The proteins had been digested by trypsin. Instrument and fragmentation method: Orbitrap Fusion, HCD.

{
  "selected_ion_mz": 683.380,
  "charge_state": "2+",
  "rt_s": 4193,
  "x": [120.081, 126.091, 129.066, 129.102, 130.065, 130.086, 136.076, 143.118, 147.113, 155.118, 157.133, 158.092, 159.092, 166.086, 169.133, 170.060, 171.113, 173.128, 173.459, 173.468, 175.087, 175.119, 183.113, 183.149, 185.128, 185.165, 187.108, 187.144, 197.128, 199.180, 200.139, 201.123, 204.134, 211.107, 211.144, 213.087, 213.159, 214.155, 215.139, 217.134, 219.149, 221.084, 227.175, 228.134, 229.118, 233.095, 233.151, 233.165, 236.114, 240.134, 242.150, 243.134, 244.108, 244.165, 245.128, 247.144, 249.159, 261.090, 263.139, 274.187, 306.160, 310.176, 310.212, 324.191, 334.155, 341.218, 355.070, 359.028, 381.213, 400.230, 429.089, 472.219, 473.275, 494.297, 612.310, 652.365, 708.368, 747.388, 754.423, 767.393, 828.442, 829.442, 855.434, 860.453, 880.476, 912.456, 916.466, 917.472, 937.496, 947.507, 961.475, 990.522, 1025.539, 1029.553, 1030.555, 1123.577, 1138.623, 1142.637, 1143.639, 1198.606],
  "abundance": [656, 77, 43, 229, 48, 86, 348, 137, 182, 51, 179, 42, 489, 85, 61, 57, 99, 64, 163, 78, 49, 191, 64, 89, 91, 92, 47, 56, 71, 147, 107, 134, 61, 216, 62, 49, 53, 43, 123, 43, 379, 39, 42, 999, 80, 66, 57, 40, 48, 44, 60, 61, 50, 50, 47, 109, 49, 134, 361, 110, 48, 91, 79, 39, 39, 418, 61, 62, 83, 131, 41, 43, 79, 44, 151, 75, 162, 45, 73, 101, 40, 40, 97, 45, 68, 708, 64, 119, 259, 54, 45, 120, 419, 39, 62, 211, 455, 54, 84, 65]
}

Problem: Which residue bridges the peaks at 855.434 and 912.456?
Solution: They sit 57.022 apart, and that matches glycine (G) (residue mass 57.021).

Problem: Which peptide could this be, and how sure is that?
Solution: VQLIGFGTFEVR, 99%

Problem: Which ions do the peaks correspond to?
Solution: b2 228.134 | y8 912.456 | F immonium 120.081 | y10 1138.623 | y9 1025.539 | b3 341.218 | b2-NH3 211.107 | y1 175.119 | y6 708.368 | y2 274.187 | a2 200.139 | y7 855.434 | b5-NH3 494.297 | y1-NH3 158.092 | b3-NH3 324.191

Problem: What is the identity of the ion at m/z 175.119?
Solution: The peak at m/z 175.119 belongs to y1, i.e. the last residue (R), charge 1+.

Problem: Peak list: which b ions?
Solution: b2 and b3.

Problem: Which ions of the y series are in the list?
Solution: y1, y2, y6, y7, y8, y9 and y10.

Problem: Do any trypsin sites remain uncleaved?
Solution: Missed sites: 0.